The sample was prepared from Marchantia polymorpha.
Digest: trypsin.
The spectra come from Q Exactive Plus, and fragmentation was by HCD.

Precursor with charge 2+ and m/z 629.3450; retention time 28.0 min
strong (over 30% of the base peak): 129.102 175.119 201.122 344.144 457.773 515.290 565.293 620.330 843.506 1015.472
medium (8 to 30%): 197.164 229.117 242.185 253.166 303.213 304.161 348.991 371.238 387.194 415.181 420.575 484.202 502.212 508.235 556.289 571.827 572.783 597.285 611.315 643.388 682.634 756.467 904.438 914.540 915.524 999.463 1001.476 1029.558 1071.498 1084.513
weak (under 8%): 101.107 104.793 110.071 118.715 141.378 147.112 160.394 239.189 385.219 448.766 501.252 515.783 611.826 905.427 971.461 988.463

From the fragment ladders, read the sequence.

Precursor: m/z 629.3450; charge: 2+; neutral mass: 1256.675 Da.

Starting from water plus a proton (19.018), the y series reads from the C-terminus:
y1 147.112: +128.094 = K
y2 303.213: +156.101 = R
y4 515.290: +212.077 = a gap consistent with D + P
y5 643.388: +128.098 = K
y6 756.467: +113.079 = L/I
y7 843.506: +87.039 = S
y8 914.540: +71.034 = A
y9 1029.558: +115.018 = D
Step from the last y ion to MH+: 228.12 = a gap consistent with D + L/I, or E + V

The b series is read from the N-terminus and starts from a proton (1.007):
b2 229.117: +228.110 = a gap consistent with D + L/I, or E + V, or M + P
b3 344.144: +115.027 = D
b4 415.181: +71.037 = A
b5 502.212: +87.031 = S

So far the sequence reads (228.110 Da)DASLK(212.077 Da)RK, with masses in place of the unread parts. I and L are not distinguished.

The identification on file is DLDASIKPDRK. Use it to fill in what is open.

228.110: DL, 228.111 by calculation
212.077: PD, 212.080 by calculation
Peptide mass: 1256.672 Da (calculated).

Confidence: 0.99
Peak annotations: 147.11 is y1; 303.21 is y2; 515.29 is y4; 643.39 is y5; 756.47 is y6; 843.51 is y7; 914.54 is y8; 457.77 is y8++; 1029.56 is y9; 571.83 is y10++; 229.12 is b2; 344.14 is b3; 415.18 is b4; 502.21 is b5; 556.29 is b10++; 129.10 is y1-H2O; 448.77 is y8-H2O++; 484.20 is b5-H2O; 597.29 is b6-H2O; 201.12 is a2; 620.33 is p-H2O++; 242.19 is int IK; 101.11 is immonium K